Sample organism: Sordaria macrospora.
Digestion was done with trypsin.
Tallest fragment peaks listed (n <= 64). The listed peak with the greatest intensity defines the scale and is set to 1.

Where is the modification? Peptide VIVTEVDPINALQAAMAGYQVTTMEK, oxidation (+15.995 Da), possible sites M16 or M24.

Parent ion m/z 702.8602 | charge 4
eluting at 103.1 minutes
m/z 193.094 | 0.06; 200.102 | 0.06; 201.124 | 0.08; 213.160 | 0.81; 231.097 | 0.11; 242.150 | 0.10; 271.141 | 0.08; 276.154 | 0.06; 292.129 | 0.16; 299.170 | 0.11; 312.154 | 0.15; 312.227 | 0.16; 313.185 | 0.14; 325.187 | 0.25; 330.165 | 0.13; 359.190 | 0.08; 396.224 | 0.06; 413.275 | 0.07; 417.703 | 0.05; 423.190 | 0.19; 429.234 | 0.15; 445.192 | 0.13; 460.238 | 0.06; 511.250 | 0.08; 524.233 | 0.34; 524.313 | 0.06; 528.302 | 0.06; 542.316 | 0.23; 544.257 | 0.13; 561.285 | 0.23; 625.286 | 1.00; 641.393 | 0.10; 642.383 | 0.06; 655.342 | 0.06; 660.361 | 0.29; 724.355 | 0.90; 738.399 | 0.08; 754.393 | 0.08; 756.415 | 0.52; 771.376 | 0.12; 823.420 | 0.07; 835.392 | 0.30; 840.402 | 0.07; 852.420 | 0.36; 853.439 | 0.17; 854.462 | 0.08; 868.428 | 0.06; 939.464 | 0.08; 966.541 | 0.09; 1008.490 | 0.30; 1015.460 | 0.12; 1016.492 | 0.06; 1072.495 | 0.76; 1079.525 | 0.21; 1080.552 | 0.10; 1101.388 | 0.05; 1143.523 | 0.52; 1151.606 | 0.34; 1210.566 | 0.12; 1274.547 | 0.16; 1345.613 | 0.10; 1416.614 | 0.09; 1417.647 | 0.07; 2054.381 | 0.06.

VIVTEVDPINALQAAMAGYQVTTM[Oxidation]EK, with M24 as the site. Looking at y5 at 625.286, y6 at 724.355 and y9 at 1072.495, the match is with M24, not with M16.

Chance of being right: 99%
Peak assignments: 200.102 [int(QA)] | 201.124 [int(VT)] | 213.160 [b2] | 231.097 [int(TE)] | 242.150 [int(LQ)] | 271.141 [int(QAA)] | 276.154 [y2] | 292.129 [int(YQ)] | 299.170 [int(INA)] | 312.154 [int(VDP)] | 312.227 [b3] | 313.185 [int(ALQ)] | 325.187 [int(PIN)] | 330.165 [int(VTE)] | 359.190 [y3-CH4SO] | 396.224 [int(PINA)] | 413.275 [b4] | 417.703 [y7-H2O++] | 423.190 [y3] | 429.234 [int(VTEV)] | 445.192 [int(TEVD)] | 460.238 [y4-CH4SO] | 524.233 [y4] | 524.313 [b5-H2O] | 542.316 [b5] | 561.285 [y5-CH4SO] | 625.286 [y5] | 641.393 [b6] | 724.355 [y6] | 738.399 [b7-H2O] | 756.415 [b7] | 835.392 [y7-NH3] | 852.420 [y7] | 966.541 [b9] | 1015.460 [y8] | 1072.495 [y9] | 1143.523 [y10] | 1345.613 [y12]